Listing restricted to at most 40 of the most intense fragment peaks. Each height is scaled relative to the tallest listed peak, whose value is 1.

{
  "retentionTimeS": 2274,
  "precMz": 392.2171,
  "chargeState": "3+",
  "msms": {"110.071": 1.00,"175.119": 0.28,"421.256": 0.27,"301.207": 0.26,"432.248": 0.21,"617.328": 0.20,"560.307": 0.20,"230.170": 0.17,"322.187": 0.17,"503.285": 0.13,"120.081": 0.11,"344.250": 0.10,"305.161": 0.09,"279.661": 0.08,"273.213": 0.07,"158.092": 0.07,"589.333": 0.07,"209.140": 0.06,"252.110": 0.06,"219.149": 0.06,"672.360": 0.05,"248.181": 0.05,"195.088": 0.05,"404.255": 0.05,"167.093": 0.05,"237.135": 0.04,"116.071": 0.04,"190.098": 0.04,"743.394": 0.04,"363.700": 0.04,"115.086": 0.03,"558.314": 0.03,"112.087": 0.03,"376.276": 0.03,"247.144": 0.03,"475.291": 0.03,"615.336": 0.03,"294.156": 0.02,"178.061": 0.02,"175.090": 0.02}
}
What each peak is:
110.071 H immonium
112.087 R-NH3 immonium
120.081 F immonium
158.092 y(1)-NH3
167.093 internal-GH-CO
175.119 y(1)
195.088 internal-GH
209.140 internal-HV-CO
219.149 internal-VF-CO
230.170 cleaved tag
237.135 internal-HV
247.144 internal-VF
252.110 internal-GGH
273.213 a(1)
279.661 y(4)++
294.156 internal-GHV
301.207 b(1)
305.161 y(2)-NH3
322.187 y(2)
404.255 a(2)
421.256 y(3)
432.248 b(2)
475.291 a(3)
503.285 b(3)
558.314 y(4)
560.307 b(4)
589.333 a(5)
615.336 y(5)
617.328 b(5)
672.360 y(6)
743.394 y(7)
Proposed peptides: {"(tmt)-AMAGGHVFR": 0.99}
PTMs: a TMT 6/10/11-plex tag on the N-terminus; Mass error: +1.3 ppm; Intensity explained: 91%; Backbone bonds with an ion: 8 of 8; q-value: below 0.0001; Stretches of unproven order: none

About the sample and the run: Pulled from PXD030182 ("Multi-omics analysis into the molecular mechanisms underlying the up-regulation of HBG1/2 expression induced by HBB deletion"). Biological source: Homo sapiens. Digested with trypsin. Mass spectrometer: LTQ Orbitrap. Fragmentation method: HCD.